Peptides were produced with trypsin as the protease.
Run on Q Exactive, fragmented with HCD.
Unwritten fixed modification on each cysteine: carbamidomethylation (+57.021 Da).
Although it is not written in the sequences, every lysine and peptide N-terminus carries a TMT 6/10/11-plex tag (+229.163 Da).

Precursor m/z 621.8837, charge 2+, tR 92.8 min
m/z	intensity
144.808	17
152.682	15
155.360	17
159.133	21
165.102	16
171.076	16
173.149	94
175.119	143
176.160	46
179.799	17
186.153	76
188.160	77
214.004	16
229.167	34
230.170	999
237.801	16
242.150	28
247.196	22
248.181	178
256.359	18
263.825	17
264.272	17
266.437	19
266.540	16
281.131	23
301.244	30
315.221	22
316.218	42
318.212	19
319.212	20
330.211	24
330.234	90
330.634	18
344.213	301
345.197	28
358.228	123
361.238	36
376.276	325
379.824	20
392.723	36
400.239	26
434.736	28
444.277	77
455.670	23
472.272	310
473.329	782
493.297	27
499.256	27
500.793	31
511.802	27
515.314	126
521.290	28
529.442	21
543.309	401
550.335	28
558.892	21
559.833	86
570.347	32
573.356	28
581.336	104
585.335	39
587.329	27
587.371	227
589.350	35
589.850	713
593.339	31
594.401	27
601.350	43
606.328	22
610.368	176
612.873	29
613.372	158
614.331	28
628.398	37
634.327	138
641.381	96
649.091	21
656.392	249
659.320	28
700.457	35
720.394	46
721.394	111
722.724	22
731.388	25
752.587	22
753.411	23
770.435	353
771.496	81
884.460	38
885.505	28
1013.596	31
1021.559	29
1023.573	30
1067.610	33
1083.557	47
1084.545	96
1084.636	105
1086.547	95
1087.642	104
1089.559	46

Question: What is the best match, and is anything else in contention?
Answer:
- NQAINPK 0.99

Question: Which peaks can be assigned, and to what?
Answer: 376.276 [y1] | 473.329 [y2] | 587.371 [y3] | 700.457 [y4] | 771.496 [y5] | 344.213 [b1] | 472.272 [b2] | 543.309 [b3] | 656.392 [b4] | 770.435 [b5] | 570.347 [y3-NH3] | 753.411 [b5-NH3] | 316.218 [a1] | 444.277 [a2] | 515.314 [a3] | 628.398 [a4] | 612.873 [prec-H2O^2+] | 613.372 [prec-NH3^2+] | 230.170 [cleaved tag]

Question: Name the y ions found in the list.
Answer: y1, y2, y3, y4 and y5.

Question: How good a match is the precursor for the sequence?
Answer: We calculate m/z 621.8822, so the error is +2.5 ppm.

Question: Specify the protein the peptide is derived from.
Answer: Probable ATP-dependent RNA helicase DDX5 (DDX5, P17844), residues 464 to 470; number of other genes with the same peptide: 1.